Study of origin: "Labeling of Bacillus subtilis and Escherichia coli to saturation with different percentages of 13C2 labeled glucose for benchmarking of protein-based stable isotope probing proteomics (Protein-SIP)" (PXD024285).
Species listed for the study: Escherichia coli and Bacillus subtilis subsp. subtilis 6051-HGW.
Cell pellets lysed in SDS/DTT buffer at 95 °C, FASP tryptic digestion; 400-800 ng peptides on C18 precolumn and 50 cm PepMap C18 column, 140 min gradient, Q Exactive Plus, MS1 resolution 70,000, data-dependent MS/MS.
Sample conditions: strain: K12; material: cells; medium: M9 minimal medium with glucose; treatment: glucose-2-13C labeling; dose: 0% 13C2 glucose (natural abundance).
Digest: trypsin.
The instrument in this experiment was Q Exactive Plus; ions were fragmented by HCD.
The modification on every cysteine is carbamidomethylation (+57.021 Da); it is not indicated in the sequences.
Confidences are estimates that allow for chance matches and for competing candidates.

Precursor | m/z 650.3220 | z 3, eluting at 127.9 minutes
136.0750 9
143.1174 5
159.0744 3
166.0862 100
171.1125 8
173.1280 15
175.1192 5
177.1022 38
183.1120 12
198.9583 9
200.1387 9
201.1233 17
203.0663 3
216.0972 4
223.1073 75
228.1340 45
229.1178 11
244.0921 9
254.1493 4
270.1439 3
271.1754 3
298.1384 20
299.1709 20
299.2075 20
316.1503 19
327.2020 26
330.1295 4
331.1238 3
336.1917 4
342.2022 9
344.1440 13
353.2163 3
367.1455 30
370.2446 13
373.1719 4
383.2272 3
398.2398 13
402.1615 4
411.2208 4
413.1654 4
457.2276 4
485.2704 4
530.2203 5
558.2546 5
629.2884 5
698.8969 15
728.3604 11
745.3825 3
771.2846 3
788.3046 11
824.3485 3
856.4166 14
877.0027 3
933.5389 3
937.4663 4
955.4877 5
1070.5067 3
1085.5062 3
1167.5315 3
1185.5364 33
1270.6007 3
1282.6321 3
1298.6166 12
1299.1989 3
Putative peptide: AGVVASQDQVDDLLDSLGF [confident]
Elemental formula: C84H133N21O32 | Theoretical neutral mass: 1947.9426 Da | Share of listed intensity explained: 74% | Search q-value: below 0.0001 | From protein: Protein phosphatase CheZ (cheZ, Q8XCG0) | Species: Escherichia coli
Marked peaks: internal VA-CO 143.1174, internal AS 159.0744, y1 166.0862, internal VA 171.1125, internal SL-CO 173.1280, internal SL-H2O 183.1120, a3 200.1387, internal SL 201.1233, internal DS 203.0663, internal SQ 216.0972, y2 223.1073, b3 228.1340, internal DL 229.1178, internal QD 244.0921, internal LDS-H2O 298.1384, a4 299.2075, internal LDS 316.1503, b4 327.2020, internal VDD 330.1295, internal SQD 331.1238, y3 336.1917, internal DLL 342.2022, internal DDL 344.1440, a5 370.2446, internal DSLG 373.1719, b5 398.2398, internal ASQD 402.1615, internal DDLL 457.2276, b6 485.2704, b8 728.3604, b9 856.4166, b10-H2O 937.4663, b10 955.4877, b11 1070.5067, b12-H2O 1167.5315, b12 1185.5364, b13 1298.6166